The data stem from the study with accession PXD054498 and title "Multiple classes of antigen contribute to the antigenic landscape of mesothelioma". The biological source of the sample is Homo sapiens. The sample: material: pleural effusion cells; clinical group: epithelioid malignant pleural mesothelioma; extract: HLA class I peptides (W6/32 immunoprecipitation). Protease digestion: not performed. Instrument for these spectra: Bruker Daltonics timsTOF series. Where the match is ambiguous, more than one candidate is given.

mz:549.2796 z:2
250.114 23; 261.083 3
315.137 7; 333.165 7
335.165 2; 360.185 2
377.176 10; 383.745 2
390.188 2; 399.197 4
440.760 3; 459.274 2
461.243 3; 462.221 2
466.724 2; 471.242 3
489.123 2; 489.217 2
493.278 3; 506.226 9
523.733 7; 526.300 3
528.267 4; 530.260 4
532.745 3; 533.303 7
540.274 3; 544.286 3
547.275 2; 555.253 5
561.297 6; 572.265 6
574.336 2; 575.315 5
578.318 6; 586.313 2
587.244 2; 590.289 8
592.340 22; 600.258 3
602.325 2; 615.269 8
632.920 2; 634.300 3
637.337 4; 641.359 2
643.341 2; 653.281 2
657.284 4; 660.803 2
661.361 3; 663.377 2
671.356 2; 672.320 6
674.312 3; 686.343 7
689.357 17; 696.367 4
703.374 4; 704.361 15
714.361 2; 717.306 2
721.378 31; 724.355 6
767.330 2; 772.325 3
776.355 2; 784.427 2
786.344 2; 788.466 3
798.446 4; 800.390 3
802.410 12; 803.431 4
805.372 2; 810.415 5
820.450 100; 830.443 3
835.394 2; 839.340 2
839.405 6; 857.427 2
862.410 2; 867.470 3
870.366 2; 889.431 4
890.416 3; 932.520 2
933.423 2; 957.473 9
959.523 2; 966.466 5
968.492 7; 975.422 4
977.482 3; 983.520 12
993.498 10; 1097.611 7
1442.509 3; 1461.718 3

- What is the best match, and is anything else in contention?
  NYVEKGFQI
Est. probability: 0.99

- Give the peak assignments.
  y(5)	592.340
y(6)	721.378
y(7)	820.450
y(8)	983.520
b(3)	377.176
b(4)	506.226
b(5)	634.300
b(8)	966.466
y(3)-NH3	390.188
y(5)-NH3	575.315
y(6)-H2O	703.374
y(6)-NH3	704.361
y(7)-H2O	802.410
y(7)-NH3	803.431
b(2)-NH3	261.083
b(6)-NH3	674.312
a(2)	250.114
precursor-H2O²⁺	540.274
KGFQ internal	461.243